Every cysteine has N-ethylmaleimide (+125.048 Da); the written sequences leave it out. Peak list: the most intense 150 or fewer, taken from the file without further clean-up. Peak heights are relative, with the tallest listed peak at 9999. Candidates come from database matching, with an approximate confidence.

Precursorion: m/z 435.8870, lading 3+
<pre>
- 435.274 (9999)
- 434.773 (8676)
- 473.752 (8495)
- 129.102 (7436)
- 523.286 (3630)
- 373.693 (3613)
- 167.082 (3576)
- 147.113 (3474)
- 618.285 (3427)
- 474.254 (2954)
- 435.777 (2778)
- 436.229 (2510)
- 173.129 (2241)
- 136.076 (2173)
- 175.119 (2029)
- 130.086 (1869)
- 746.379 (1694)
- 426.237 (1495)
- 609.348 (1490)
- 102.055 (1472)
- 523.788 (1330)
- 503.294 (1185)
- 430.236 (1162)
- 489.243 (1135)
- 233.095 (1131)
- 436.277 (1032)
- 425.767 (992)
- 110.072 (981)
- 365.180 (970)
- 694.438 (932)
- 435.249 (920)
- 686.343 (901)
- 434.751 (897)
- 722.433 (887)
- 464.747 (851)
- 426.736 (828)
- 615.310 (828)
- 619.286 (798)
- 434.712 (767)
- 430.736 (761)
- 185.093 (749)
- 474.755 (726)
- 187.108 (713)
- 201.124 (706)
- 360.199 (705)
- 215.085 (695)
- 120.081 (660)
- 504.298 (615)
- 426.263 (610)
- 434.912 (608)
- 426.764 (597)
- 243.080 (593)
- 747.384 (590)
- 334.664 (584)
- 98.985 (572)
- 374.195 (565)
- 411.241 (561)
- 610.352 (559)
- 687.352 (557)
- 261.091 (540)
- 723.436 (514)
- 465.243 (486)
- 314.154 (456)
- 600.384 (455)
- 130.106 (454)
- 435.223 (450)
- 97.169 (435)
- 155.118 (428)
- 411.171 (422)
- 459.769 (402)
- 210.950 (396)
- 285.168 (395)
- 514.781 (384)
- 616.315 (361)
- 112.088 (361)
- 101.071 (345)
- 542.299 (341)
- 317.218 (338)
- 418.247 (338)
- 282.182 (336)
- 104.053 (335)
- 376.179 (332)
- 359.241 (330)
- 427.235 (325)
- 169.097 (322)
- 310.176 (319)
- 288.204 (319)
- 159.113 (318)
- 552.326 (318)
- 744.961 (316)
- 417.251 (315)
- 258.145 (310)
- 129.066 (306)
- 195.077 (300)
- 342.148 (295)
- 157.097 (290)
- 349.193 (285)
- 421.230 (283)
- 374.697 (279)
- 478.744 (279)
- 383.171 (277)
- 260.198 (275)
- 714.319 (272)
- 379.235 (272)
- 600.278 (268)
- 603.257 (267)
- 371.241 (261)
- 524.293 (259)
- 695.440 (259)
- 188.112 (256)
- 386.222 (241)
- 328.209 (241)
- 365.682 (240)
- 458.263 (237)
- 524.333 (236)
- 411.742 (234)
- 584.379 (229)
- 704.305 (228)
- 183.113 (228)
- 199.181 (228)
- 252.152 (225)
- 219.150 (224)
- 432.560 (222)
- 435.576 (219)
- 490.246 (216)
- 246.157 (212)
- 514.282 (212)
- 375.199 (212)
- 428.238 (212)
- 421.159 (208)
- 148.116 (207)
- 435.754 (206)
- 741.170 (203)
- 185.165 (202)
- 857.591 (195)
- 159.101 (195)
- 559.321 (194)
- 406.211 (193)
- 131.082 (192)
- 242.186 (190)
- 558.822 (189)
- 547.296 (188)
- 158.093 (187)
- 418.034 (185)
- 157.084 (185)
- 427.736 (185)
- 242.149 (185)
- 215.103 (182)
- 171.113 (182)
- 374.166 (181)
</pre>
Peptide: EMVSLKEENAR
ID confidence: secure, 99%
Modifications: none; Calculated monoisotopic mass: 1304.6395 Da; Precursor error: -0.2 ppm; Intensity explained: 33%; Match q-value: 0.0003; Protein match: non-specific serine/threonine protein kinase (sti, M9PI41); Residues: 1176-1186; Measured neutral mass: 1304.639 Da
Fragment matches: 102.055 a1, 104.053 immonium M, 112.088 immonium R-NH3, 158.093 y1-NH3, 175.119 y1, 233.095 a2, 243.080 b2-H2O, 246.157 y2, 261.091 b2, 342.148 b3-H2O, 349.193 y9 3+, 360.199 y3, 365.180 y6-NH3 2+, 365.682 y6-NH3 2+ 13C, 373.693 y6 2+, 374.195 y6 2+ 13C, 374.697 y6 2+ 13C2, 375.199 y6 2+ 13C3, 421.230 y7-H2O 2+, 430.236 y7 2+, 430.736 y7 2+ 13C, 458.263 int(SLKE), 464.747 y8-H2O 2+, 465.243 y8-NH3 2+, 473.752 y8 2+, 474.254 y8 2+ 13C, 474.755 y8 2+ 13C2, 489.243 y4, 490.246 y4 13C, 514.282 y9-H2O 2+, 523.286 y9 2+, 523.788 y9 2+ 13C, 524.293 y9 2+ 13C2, 600.278 y5-H2O, 618.285 y5, 619.286 y5 13C, 746.379 y6, 747.384 y6 13C

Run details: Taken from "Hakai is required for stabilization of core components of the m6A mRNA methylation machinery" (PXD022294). The sample derives from Drosophila melanogaster. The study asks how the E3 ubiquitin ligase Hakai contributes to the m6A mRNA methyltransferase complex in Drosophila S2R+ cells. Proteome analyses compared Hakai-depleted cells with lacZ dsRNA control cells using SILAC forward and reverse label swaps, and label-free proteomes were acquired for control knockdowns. Experimental condition: strain: S2R+; material: cells; genotype: control knockdown (lacZ dsRNA). Digestion was done with trypsin. Tandem mass spectra were obtained on Q Exactive Plus by means of HCD fragmentation.